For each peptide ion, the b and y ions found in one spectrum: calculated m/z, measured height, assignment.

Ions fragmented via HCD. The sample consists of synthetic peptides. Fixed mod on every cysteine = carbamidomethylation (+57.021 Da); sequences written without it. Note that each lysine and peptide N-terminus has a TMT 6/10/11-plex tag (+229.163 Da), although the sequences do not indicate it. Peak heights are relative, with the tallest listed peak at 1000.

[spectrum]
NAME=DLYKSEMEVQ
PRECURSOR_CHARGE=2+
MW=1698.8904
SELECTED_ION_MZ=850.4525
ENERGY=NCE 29
#m/z (Th)	I(rel)	ion
147.0764	80	y1
246.1448	50	y2
345.1971	130	b1
458.2812	50	b2
533.3209	40	b5 2+
597.8422	230	b6 2+
621.3445	40	b3
663.3624	190	b7 2+
727.8837	1000	b8 2+
777.4179	540	b9 2+
978.6024	10	b4
1079.5604	20	y7
1194.6770	10	b6
1242.6238	20	y8
1325.7175	10	b7
1355.7078	30	y9
1454.7601	30	b8

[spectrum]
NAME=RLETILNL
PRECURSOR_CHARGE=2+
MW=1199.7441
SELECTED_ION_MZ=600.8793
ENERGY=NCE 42
#m/z (Th)	I(rel)	ion
132.1019	140	y1
246.1448	260	y2
365.2265	1000	b4 2+
386.2713	250	b1
421.7685	780	b5 2+
478.3105	500	b6 2+
499.3554	40	b2
535.3320	350	b7 2+
628.3979	210	b3
729.4457	480	b4
842.5297	440	b5
955.6138	150	b6
1069.6567	70	b7

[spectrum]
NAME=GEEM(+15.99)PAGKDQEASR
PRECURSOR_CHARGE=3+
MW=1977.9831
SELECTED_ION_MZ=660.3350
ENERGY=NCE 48
#m/z (Th)	I(rel)	ion
175.1190	710	y1
262.1510	130	y2
287.1917	240	b1
333.1881	540	y3
416.2343	730	b2
462.2307	110	y4
545.2769	920	b3
560.3014	110	y8 2+
590.2892	1000	y5
595.8200	40	y9 2+
644.3464	240	y10 2+
692.3123	80	b4
705.3162	120	y6
1119.5956	30	y8
1287.6854	50	y10

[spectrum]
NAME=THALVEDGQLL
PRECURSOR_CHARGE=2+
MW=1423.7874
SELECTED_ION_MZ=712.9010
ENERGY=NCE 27
#m/z (Th)	I(rel)	ion
245.1860	90	y2
376.2368	40	b5 2+
440.7581	70	b6 2+
468.2768	20	b2
498.2716	120	b7 2+
526.7823	120	b8 2+
539.3139	30	b3
590.8116	1000	b9 2+
647.3536	300	b10 2+
652.3979	60	b4
674.3356	10	y6
751.4664	90	b5
880.5090	40	b6
995.5359	30	b7
1052.5574	30	b8
1180.6160	50	b9

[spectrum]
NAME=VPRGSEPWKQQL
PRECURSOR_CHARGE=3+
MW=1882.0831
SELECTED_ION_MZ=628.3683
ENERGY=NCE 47
#m/z (Th)	I(rel)	ion
132.1019	80	y1
260.1605	30	y2
291.6999	110	b3 2+
320.2106	70	b4 2+
329.2386	1000	b1
363.7266	60	b5 2+
388.2191	10	y3
426.2914	20	b2
428.2479	200	b6 2+
476.7743	130	b7 2+
569.8140	40	b8 2+
582.3925	30	b3
726.4460	40	b5
745.4769	110	y4
812.4722	10	b10 2+
855.4886	130	b6
931.5563	30	y5
952.5413	30	b7
1028.6090	60	y6
1138.6206	70	b8
1157.6516	30	y7

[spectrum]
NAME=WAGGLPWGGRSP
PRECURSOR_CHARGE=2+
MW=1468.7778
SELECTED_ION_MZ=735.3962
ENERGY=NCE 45
#m/z (Th)	I(rel)	ion
116.0706	240	y1
203.1026	240	y2
359.2037	50	y3
416.2495	500	b1
473.2467	110	y5
487.2866	230	b2
544.3081	200	b3
601.3296	1000	b4
634.3485	30	b10 2+
659.3260	100	y6
714.4136	560	b5
756.3787	190	y7
811.4664	10	b6
869.4628	30	y8
926.4843	40	y9
983.5057	80	y10
997.5457	20	b7
1054.5428	140	y11
1111.5886	20	b9

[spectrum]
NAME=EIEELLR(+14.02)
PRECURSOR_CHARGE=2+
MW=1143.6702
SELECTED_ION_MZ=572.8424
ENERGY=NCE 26
#m/z (Th)	I(rel)	ion
189.1346	1000	y1
359.2128	320	b1
415.3027	390	y3
472.2969	140	b2
601.3395	330	b3
673.3879	70	y5
730.3821	540	b4
786.4720	220	y6
843.4661	460	b5
956.5502	720	b6

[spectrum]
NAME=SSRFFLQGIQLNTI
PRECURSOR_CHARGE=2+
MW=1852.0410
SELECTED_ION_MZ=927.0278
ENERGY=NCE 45
#m/z (Th)	I(rel)	ion
132.1019	90	y1
233.1496	170	y2
317.2022	170	b1
404.2343	80	b2
548.3110	520	b7 2+
560.3354	180	b3
576.8218	1000	b8 2+
633.3638	260	b9 2+
697.3931	230	b10 2+
707.4038	60	b4
854.4722	100	b5
967.5563	170	b6
1095.6149	110	b7
1152.6364	300	b8
1265.7203	80	b9
1393.7789	30	b10

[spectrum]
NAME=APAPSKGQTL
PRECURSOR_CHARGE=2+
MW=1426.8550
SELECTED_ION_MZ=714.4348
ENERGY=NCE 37
#m/z (Th)	I(rel)	ion
233.1496	20	y2
301.2073	1000	b1
398.2601	70	b2
469.2972	240	b3
480.2898	250	y7 2+
505.8236	100	b6 2+
515.8083	30	y8 2+
534.3343	50	b7 2+
564.3347	210	y9 2+
598.3636	190	b8 2+
648.8875	120	b9 2+
653.3820	50	b5
775.4875	80	y5
862.5195	50	y6
959.5723	570	y7
1030.6094	90	y8
1127.6622	740	y9

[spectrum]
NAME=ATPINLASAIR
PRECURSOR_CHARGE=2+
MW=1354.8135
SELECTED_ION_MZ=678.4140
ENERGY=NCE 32
#m/z (Th)	I(rel)	ion
175.1190	630	y1
288.2030	30	y2
301.2073	510	b1
359.2401	40	y3
402.2550	720	b2
446.2722	40	y4
477.7902	30	y9 2+
499.3078	70	b3
517.3093	90	y5
528.3140	30	y10 2+
612.3918	120	b4
630.3933	50	y6
726.4348	350	b5
744.4363	110	y7
839.5188	140	b6
857.5203	60	y8
910.5559	180	b7
954.5731	1000	y9
997.5880	140	b8
1055.6207	460	y10
1068.6251	220	b9
1181.7091	190	b10